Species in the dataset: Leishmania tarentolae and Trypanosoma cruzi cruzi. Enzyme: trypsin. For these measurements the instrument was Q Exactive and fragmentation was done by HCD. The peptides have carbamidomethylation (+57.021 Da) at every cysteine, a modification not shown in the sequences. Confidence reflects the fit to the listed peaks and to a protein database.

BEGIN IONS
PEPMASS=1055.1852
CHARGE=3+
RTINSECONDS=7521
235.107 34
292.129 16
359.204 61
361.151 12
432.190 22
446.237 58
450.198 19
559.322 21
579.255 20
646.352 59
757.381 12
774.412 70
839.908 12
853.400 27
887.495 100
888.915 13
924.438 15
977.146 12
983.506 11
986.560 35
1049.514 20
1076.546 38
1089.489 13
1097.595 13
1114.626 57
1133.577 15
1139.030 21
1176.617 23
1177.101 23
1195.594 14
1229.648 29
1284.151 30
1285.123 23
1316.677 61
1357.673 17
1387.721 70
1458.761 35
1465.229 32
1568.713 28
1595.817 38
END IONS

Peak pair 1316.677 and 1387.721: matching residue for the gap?
That is a gap of 71.044, so it matches alanine (A) (residue mass 71.037).

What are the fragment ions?
- y3, 359.204
- y4, 446.237
- y5, 559.322
- y6, 646.352
- y7, 774.412
- y8, 887.495
- y9, 986.560
- y10, 1114.626
- y11, 1229.648
- y12, 1316.677
- y13, 1387.721
- y14, 1458.761
- y15, 1595.817
- y18 2+, 983.506
- y20 2+, 1076.546
- y22 2+, 1176.617
- y24 2+, 1284.151
- y25 2+, 1357.673
- y28 2+, 1465.229
- y28 3+, 977.146
- b2, 235.107
- b3, 292.129
- b5, 450.198
- b15, 1568.713
- b16 2+, 853.400
- b17 2+, 888.915
- b18 2+, 924.438
- b21 2+, 1089.489
- b22 2+, 1139.030
- y7-NH3, 757.381
- y10-NH3, 1097.595
- b5-H2O, 432.190
- b6-H2O, 579.255
- p-NH3 3+, 1049.514

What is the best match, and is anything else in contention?
AYGGTFSQSIGERVDHAASDQVLQSLSPSR, 99%